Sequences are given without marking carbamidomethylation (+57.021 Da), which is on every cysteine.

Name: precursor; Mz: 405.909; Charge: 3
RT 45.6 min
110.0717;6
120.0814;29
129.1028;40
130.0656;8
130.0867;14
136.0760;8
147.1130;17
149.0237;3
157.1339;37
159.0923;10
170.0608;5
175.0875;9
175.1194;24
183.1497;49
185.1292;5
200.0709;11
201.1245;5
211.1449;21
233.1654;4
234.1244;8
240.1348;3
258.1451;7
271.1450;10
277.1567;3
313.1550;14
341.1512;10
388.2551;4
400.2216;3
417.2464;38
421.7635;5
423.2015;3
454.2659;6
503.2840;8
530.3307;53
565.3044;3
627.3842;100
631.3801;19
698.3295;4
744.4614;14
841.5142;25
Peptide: NFLPLKDLQK
Estimated confidence: 0.99
Other candidates: -
Modified residues: none
Molecular formula: C57H94N14O15
Theoretical neutral mass: 1214.7023 Da
Share of listed intensity explained: 30%
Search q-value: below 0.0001
Observed mass: 1214.705 Da
Residues whose order the peaks leave open: N1-L3, L8-Q9
Peak annotations:
110.0717;6 <unassigned>
120.0814;29 <F immonium>
129.1028;40 <y1-H2O>
130.0656;8 <unassigned>
130.0867;14 <y1-NH3>
136.0760;8 <unassigned>
147.1130;17 <y1>
149.0237;3 <unassigned>
157.1339;37 <unassigned>
159.0923;10 <unassigned>
170.0608;5 <unassigned>
175.0875;9 <unassigned>
175.1194;24 <unassigned>
183.1497;49 <unassigned>
185.1292;5 <unassigned>
200.0709;11 <unassigned>
201.1245;5 <unassigned>
211.1449;21 <unassigned>
233.1654;4 <unassigned>
234.1244;8 <a2>
240.1348;3 <unassigned>
258.1451;7 <y2-NH3>
271.1450;10 <unassigned>
277.1567;3 <unassigned>
313.1550;14 <unassigned>
341.1512;10 <unassigned>
388.2551;4 <y3>
400.2216;3 <unassigned>
417.2464;38 <unassigned>
421.7635;5 <unassigned>
423.2015;3 <unassigned>
454.2659;6 <internal-PLKD>
503.2840;8 <y4>
530.3307;53 <unassigned>
565.3044;3 <unassigned>
627.3842;100 <unassigned>
631.3801;19 <y5>
698.3295;4 <unassigned>
744.4614;14 <y6>
841.5142;25 <y7>

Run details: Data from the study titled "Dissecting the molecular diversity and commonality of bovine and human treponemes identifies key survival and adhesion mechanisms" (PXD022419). Sample details: material: cell pellet. Protein digestion was performed with trypsin. The peptides were measured on Q Exactive.